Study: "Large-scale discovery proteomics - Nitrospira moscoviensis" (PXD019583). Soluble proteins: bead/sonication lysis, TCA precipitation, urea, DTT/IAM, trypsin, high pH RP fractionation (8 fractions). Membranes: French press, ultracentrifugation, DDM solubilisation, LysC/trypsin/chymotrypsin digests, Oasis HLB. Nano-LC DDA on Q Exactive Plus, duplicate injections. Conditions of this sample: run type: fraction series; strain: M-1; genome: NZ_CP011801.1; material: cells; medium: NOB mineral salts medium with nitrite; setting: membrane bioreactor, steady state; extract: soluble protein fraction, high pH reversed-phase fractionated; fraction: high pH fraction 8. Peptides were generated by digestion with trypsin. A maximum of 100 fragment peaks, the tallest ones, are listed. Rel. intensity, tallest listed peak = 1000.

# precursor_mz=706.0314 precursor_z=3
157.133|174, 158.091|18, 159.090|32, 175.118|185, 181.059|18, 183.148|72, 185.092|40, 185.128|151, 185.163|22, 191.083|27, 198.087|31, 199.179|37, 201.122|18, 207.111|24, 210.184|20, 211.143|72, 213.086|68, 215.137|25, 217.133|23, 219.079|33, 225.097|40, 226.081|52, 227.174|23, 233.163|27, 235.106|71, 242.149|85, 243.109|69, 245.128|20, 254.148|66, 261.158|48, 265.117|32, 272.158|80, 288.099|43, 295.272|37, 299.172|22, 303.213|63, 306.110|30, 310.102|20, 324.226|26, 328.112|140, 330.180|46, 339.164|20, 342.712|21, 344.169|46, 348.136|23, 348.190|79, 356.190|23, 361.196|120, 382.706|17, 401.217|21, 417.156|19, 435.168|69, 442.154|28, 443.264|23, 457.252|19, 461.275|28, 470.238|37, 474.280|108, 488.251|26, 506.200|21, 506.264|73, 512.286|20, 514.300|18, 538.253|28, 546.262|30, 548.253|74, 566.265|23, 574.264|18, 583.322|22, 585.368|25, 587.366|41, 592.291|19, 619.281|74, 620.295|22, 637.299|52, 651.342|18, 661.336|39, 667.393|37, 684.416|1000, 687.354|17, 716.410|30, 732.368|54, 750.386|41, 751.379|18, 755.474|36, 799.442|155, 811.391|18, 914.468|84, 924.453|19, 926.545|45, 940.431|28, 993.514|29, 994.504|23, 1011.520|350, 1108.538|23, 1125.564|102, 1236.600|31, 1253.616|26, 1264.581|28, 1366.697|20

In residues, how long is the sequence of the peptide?
Residues: 18.

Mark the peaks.
a_2 157.133 | y_1-NH3 158.091 | immonium W 159.090 | y_1 175.118 | PI-CO internal 183.148 | PD-CO internal 185.092 | b_2 185.128 | SM-CO internal 191.083 | LL-CO internal 199.179 | SF-CO internal 207.111 | PI internal 211.143 | PD internal 213.086 | SM internal 219.079 | LL internal 227.174 | FL-CO internal 233.163 | SF internal 235.106 | LQ internal 242.149 | QN internal 243.109 | b_3-H2O 254.148 | FL internal 261.158 | b_3 272.158 | SMS-H2O internal 288.099 | SMS internal 306.110 | PII internal 324.226 | PDD internal 328.112 | SFL-H2O internal 330.180 | y_5 2+ 342.712 | y_2-NH3 344.169 | SFL internal 348.190 | LQN internal 356.190 | y_2 361.196 | NPDD internal 442.154 | y_3-NH3 457.252 | SFLL internal 461.275 | y_3 474.280 | y_8 2+ 506.264 | y_4 587.366 | b_6 637.299 | y_5-NH3 667.393 | y_5 684.416 | b_7-H2O 732.368 | b_7 750.386 | y_6 799.442 | y_7 914.468 | y_8-H2O 993.514 | y_8-NH3 994.504 | y_8 1011.520 | y_9-NH3 1108.538 | y_9 1125.564 | y_10-NH3 1236.600 | y_10 1253.616 | y_11 1366.697

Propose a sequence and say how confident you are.
IASMSFLLQNPDDPIIWR
Conf.: confident, 99%

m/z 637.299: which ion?
Assignment for m/z 637.299: b_6, i.e. the first 6 residues (IASMSF), charge 1+.

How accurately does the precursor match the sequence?
The m/z should be 706.0347 in theory, so the error is -4.7 ppm.